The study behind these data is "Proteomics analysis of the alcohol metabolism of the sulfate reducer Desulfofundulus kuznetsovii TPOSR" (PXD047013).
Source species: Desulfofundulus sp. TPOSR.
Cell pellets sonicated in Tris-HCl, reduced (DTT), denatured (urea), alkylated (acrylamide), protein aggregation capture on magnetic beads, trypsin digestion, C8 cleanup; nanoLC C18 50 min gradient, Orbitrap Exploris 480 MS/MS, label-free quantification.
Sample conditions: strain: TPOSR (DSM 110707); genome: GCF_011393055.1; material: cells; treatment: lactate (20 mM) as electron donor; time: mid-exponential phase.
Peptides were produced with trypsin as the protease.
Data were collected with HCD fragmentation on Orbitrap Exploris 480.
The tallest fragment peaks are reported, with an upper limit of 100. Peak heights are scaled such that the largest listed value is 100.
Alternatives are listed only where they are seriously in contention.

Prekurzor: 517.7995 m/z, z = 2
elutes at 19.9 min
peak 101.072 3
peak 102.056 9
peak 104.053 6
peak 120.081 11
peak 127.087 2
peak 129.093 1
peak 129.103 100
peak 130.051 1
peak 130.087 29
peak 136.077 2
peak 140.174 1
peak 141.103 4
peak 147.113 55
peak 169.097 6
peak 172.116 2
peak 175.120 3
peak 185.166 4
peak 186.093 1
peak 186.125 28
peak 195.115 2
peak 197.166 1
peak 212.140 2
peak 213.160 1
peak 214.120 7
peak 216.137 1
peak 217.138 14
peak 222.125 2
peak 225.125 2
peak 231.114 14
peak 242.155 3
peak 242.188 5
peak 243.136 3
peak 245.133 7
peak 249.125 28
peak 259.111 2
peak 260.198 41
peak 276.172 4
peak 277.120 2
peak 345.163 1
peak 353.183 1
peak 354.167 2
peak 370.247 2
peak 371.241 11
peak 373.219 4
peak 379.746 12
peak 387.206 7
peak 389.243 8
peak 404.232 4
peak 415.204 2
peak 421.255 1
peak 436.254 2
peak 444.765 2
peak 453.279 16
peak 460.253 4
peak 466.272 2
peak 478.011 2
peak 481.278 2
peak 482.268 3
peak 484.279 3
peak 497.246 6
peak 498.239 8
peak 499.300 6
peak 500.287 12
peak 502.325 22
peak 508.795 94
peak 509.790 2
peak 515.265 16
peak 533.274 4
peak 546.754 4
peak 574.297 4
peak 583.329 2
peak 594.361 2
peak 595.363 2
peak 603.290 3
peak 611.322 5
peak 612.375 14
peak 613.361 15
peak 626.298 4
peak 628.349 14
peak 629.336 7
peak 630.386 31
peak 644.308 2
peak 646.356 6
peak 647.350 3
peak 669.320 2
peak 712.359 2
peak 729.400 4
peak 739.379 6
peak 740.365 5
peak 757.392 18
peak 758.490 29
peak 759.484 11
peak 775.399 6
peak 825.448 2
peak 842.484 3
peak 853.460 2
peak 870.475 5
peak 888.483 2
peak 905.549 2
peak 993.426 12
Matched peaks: 147.113: y1 +K; 260.198: y2 +I; 389.243: y3 +E; 502.325: y4 +L; 630.386: y5 +Q; 379.746: y6++ +K; 905.549: y7 +F; 453.279: y7++; 277.120: b2 +EF; 533.274: b4 +KQ; 646.356: b5 +L; 775.399: b6 +E; 888.483: b7 +I; 129.103: y1-H2O; 130.087: y1-NH3; 242.188: y2-H2O; 612.375: y5-H2O; 613.361: y5-NH3; 444.765: y7-NH3++; 259.111: b2-H2O; 387.206: b3-H2O; 515.265: b4-H2O; 628.349: b5-H2O; 629.336: b5-NH3; 757.392: b6-H2O; 870.475: b7-H2O; 102.056: a1; 249.125: a2; 508.795: p-H2O++; 225.125: internal LE-H2O; 243.136: internal LE; 276.172: internal FK; 370.247: internal KQL; 404.232: internal FKQ; 484.279: internal QLEI; 101.072: Imm-Q; 120.081: Imm-F
Putative IDs:
1. EFKQLEIK (99%)
PTMs: none
Monoisotopic mass: 1033.5808 Da
Bonds covered: 7 of 7
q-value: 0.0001
Source protein: Large ribosomal subunit protein uL10 (rplJ, A0A1M6LZF4)
Location: 101-108
Order not fixed by the main ion series: none